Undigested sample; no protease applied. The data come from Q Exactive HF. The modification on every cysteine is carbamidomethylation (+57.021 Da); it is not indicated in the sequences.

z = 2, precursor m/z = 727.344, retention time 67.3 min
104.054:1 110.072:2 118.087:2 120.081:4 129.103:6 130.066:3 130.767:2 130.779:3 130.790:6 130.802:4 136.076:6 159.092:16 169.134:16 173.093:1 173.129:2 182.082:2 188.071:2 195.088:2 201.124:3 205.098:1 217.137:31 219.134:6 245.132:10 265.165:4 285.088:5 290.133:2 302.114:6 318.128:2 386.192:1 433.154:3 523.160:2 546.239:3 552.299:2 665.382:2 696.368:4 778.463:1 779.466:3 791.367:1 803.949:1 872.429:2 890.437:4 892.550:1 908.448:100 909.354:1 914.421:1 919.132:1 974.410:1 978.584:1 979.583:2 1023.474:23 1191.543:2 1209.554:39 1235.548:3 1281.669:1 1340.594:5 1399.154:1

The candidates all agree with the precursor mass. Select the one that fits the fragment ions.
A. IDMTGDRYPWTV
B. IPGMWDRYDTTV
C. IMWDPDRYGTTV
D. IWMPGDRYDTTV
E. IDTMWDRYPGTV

C
In terms of matched b and y ions, the counts are 4 for A, 4 for B, 11 for C, 5 for D and 4 for E.

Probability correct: 0.99
Peak assignments: imm M at 104.05, y1 at 118.09, imm Y at 136.08, imm W at 159.09, y2-H2O at 201.12, a2 at 217.14, y2 at 219.13, b2 at 245.13, int MW-CO at 290.13, int WD at 302.11, int MW at 318.13, int MWD at 433.15, b4 at 546.24, y6 at 696.37, y8-H2O at 890.44, y8 at 908.45, b7 at 914.42, y9 at 1023.47, y10-H2O at 1191.54, y10 at 1209.55, b10 at 1235.55, y11 at 1340.59